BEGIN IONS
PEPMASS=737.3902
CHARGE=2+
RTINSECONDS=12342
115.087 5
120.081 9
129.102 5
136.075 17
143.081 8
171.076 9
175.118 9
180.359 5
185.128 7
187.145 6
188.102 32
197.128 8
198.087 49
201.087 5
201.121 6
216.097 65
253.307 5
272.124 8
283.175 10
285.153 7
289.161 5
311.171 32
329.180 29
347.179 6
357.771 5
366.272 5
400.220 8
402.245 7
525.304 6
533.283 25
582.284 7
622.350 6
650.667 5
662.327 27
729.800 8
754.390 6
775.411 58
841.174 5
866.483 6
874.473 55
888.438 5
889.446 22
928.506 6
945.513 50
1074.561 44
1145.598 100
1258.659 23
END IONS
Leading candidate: NTIAEAVIEMINR (high, 99%)
Calculated mass: 1472.7657 Da
Explained intensity: 74%
Backbone bonds with an ion: 11 of 12
Measured neutral mass: 1472.766 Da
Residues whose order the peaks leave open: N1-T2
Assigned peaks: y1 at 175.12 | int IA at 185.13 | a2 at 188.10 | b2-H2O at 198.09 | int AE at 201.09 | b2 at 216.10 | int AEA at 272.12 | y2 at 289.16 | b3-H2O at 311.17 | b3 at 329.18 | b4 at 400.22 | y3 at 402.25 | y4 at 533.28 | b6-H2O at 582.28 | y5 at 662.33 | y6 at 775.41 | y7 at 874.47 | y8 at 945.51 | y9 at 1074.56 | y10 at 1145.60

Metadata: organism=Homo sapiens. Recorded for this sample: strain: K562; treatment: none (nuclear proteome); extract: nuclear extract, FASP digest; method: label-free, SAX fractionation; fraction: SAX pH 4. MS2 fragmentation method: HCD.